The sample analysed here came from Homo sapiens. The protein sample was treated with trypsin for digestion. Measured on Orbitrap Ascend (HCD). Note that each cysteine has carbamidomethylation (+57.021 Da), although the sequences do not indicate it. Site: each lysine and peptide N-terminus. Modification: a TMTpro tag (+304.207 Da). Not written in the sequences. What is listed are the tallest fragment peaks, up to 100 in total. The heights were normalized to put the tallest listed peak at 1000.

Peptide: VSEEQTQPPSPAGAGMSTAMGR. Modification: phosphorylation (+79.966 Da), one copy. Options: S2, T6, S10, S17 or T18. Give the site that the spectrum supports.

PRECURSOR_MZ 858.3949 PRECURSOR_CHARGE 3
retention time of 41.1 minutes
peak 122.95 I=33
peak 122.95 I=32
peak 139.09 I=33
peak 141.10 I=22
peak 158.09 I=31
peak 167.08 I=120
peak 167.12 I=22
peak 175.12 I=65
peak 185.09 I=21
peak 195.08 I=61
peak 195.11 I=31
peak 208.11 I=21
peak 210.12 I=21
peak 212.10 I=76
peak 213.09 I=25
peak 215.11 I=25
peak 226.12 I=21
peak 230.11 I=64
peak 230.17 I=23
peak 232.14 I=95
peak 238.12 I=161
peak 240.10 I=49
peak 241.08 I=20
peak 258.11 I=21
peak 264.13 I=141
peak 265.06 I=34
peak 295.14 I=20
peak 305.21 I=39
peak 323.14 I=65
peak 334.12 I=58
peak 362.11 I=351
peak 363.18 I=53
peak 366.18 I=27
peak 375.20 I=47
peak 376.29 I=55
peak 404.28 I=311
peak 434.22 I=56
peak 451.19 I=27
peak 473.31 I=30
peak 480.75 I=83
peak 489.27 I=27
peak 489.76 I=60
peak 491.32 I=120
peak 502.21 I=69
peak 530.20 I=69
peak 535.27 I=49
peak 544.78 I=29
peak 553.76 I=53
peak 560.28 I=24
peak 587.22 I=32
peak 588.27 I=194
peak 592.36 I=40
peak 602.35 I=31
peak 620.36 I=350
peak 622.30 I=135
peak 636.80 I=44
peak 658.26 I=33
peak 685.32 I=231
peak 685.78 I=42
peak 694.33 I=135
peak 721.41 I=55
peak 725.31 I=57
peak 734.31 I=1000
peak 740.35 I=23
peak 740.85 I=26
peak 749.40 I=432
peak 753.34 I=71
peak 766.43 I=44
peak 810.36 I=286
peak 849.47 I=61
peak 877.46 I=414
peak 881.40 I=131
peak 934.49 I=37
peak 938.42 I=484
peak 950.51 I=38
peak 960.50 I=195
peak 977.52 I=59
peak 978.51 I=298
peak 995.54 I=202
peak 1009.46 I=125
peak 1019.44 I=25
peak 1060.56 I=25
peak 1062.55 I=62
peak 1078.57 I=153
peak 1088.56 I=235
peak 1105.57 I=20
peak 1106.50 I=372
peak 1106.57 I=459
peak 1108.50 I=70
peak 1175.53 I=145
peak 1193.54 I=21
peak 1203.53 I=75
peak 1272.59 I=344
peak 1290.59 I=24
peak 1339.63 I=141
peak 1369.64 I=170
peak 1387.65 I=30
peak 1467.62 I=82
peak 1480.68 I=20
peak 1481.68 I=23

The signal assigned to y15^2 at 734.31, b6 at 978.51 and b7 at 1106.57 is compatible with S10 and not with T6. With the modification on S10 there is a fit to y8 at 810.36, y10 at 938.42 and y12 at 1106.50; with it on S17 there is not. Ion evidence (y15^2 at 734.31, b4 at 749.40 and b7 at 1106.57) fits S10, not S2. The peptide is VSEEQTQPPS[Phospho]PAGAGMSTAMGR, with the modification on S10.

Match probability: 99%
Identified fragments: 734.31 = y15^2; 938.42 = y10; 1106.57 = b7; 749.40 = b4; 877.46 = b5; 1106.50 = y12; 362.11 = int. PPS[Phospho]; 620.36 = b3; 1272.59 = y14-H3PO4; 404.28 = b1; 978.51 = b6; 810.36 = y8; 1088.56 = b7-H2O; 685.32 = y15-H3PO4^2; 960.50 = b6-H2O; 588.27 = y13-H3PO4^2; 1369.64 = y15-H3PO4; 1078.57 = a7; 1175.53 = y13-H3PO4; 622.30 = y6; 881.40 = y9; 1009.46 = y11; 491.32 = b2; 232.14 = y2; 1467.62 = y15; 212.10 = int. QT-H2O; 753.34 = y7; 530.20 = int. PPS[Phospho]PA; 175.12 = y1; 230.11 = int. QT; 849.47 = a5; 725.31 = y15-H2O^2; 434.22 = y4; 721.41 = a4; 376.29 = a1; 363.18 = y3; 553.76 = y12^2; 535.27 = y5; 240.10 = int. EQ-H2O; 636.80 = y14-H3PO4^2; 685.78 = y14^2; 592.36 = a3; 305.21 = tag ion; 950.51 = a6; 265.06 = int. PS[Phospho]; 587.22 = int. PPS[Phospho]PAG; 158.09 = y1-NH3; 195.11 = int. PP; 602.35 = b3-H2O; 473.31 = b2-H2O; 215.11 = y2-NH3; 167.12 = int. PP-CO; 226.12 = int. QP; 258.11 = int. EQ